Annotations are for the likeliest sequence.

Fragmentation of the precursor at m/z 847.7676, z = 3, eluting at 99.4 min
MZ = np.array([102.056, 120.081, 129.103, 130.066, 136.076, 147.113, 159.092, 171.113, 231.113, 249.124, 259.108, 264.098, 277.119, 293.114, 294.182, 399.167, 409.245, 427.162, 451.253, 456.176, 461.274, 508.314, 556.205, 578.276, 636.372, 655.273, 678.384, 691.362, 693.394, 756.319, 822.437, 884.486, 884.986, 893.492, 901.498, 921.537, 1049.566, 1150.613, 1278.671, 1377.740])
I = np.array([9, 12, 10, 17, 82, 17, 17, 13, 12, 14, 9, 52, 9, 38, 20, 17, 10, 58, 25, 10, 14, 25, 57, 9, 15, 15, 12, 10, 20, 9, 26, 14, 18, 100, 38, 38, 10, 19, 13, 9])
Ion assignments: {"imm(E)": 102.056, "imm(F)": 120.081, "y1-H2O": 129.103, "imm(Y)": 136.076, "y1": 147.113, "b2": 264.098, "int. YE": 293.114, "y2": 294.182, "a3": 399.167, "int. PPTL": 409.245, "b3": 427.162, "int. YYE": 456.176, "y4": 508.314, "b4": 556.205, "y6": 636.372, "b5": 655.273, "y7": 693.394, "b6": 756.319, "y8": 822.437, "y17-H2O^2": 884.486, "y17-NH3^2": 884.986, "y17^2": 893.492, "y10": 1049.566, "y11": 1150.613, "y12": 1278.671, "y13": 1377.740}
Top hit: [Carbamyl]-GYYEVTPPTLVQTQVEGGATLFK, probability 99%
PTMs: carbamylation on the N-terminus; Monoisotopic mass: 2540.2799 Da; Share of listed intensity explained: 74%; Bond coverage: 15 of 22; Source protein: Asparagine--tRNA ligase, cytoplasmic (NARS1, O43776); Location: 264-286; Species: Homo sapiens; Measured neutral mass: 2540.281 Da; Residues whose order the peaks leave open: G1-Y2, P7-L10, Q14-V15, G18-A19, T20-L21

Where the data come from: The sample under study is from Homo sapiens. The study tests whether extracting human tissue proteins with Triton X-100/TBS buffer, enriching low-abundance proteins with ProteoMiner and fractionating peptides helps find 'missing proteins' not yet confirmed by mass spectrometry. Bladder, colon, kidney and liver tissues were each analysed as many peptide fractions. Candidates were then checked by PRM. Sample conditions: material: bladder tissue; method: LC-MS/MS, Q Exactive HF. The sample was digested using trypsin. Precursor fragmentation: HCD.